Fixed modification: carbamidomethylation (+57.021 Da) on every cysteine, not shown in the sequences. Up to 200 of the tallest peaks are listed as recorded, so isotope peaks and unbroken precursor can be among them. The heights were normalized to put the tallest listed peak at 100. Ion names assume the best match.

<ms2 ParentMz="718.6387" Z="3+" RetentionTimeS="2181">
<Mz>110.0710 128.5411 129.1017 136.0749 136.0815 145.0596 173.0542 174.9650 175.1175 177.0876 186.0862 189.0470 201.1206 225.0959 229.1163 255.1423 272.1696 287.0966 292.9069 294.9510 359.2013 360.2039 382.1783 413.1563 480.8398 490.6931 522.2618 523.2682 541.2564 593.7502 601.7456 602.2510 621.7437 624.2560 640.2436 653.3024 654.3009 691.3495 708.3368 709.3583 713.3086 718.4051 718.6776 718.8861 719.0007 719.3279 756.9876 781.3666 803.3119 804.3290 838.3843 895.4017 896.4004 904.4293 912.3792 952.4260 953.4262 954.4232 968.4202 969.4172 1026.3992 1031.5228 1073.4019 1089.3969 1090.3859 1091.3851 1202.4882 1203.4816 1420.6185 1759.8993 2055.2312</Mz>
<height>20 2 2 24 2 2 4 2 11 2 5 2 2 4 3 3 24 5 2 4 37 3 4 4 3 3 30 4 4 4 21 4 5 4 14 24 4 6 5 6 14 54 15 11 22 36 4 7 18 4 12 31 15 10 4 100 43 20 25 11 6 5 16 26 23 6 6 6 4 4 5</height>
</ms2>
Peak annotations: 175.1175 y1 +R | 272.1696 y2 +P | 359.2013 y3 +S | 522.2618 y4 +Y | 653.3024 y5 +M | 781.3666 y6 +Q | 838.3843 y7 +G | 895.4017 y8 +G | 952.4260 y9 +G | 225.0959 b2 +HS | 640.2436 b7 | 803.3119 b8 +Y | 1089.3969 b11 +GDN | 1202.4882 b12 +L | 601.7456 b12²⁺ | 255.1423 y2-NH3 | 382.1783 y6-H2O²⁺ | 621.7437 b13-NH3²⁺ | 145.0596 internal-GD-CO | 173.0542 internal-GD | 186.0862 internal-GQ | 287.0966 internal-GDN | 110.0710 immonium H | 136.0749 immonium Y | 360.2039 y3 M+1 | 523.2682 y4 M+1 | 602.2510 b12²⁺ M+1 | 654.3009 y5 M+1 | 896.4004 y8 M+1 | 953.4262 y9 M+1 | 954.4232 y9 M+2 | 1203.4816 b12 M+1
Plausible peptides: {"HSM[Oxidation]GPGGYGDNLGGGQMYSPR": "99%"}
Modified residues: oxidation on M3; Molecular formula: C89H132N28O31S2; Calculated mass: 2152.9055 Da; Error: -5.2 ppm; Intensity explained: 61%; Bonds covered: 13 of 20; Taxon: Homo sapiens; Observed mass: 2152.894 Da; Order not shown by the fragments: H1-S2, M3-G7, G9-N11

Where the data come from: Organism: Homo sapiens. Proteins were proteolysed with trypsin. MS2 fragmentation method: HCD.